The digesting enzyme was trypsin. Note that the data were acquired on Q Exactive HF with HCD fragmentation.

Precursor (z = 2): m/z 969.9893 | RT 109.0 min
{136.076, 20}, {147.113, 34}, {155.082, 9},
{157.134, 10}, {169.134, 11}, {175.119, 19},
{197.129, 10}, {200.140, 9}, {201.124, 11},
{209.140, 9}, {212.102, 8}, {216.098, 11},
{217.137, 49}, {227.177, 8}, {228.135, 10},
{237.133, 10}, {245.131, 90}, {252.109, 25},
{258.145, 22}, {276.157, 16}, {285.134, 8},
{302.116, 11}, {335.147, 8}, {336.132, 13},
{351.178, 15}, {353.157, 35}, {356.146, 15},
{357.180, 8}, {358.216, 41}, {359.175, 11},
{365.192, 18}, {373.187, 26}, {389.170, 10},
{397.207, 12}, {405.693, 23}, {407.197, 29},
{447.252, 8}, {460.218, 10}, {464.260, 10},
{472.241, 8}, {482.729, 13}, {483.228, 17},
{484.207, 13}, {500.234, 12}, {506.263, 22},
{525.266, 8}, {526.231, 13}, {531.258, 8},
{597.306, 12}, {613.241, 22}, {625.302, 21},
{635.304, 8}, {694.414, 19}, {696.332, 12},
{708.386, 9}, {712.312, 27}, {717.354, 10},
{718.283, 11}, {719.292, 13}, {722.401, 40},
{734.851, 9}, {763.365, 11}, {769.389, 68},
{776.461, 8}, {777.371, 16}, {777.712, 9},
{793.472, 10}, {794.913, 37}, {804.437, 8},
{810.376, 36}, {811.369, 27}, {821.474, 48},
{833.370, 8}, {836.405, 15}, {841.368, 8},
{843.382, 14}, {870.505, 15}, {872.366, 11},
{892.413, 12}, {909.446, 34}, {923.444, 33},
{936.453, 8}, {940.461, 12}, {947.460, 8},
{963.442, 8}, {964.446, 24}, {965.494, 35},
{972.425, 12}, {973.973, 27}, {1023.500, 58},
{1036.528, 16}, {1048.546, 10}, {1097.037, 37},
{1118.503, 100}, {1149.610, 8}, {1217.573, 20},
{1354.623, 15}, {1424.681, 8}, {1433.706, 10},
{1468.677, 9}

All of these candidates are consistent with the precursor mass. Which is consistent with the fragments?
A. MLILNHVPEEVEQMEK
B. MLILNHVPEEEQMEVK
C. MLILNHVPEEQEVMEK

Answer: C (MLILNHVPEEQEVMEK).

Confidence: 99%
Peaks accounted for: 147.113 = y1 | 217.137 = a2 | 245.131 = b2 | 258.145 = y2-H2O | 276.157 = y2 | 351.178 = int. NHV | 356.146 = int. PEE | 357.180 = int. QEV | 358.216 = b3 | 365.192 = int. LNH | 407.197 = y3 | 464.260 = int. LNHV | 484.207 = int. PEEQ | 506.263 = y4 | 635.304 = y5 | 712.312 = int. PEEQEV | 717.354 = b12++ | 722.401 = b6 | 734.851 = y12++ | 763.365 = y6 | 793.472 = a7 | 804.437 = b7-NH3 | 821.474 = b7 | 892.413 = y7 | 1118.503 = y9 | 1217.573 = y10 | 1354.623 = y11 | 1433.706 = b12 | 1468.677 = y12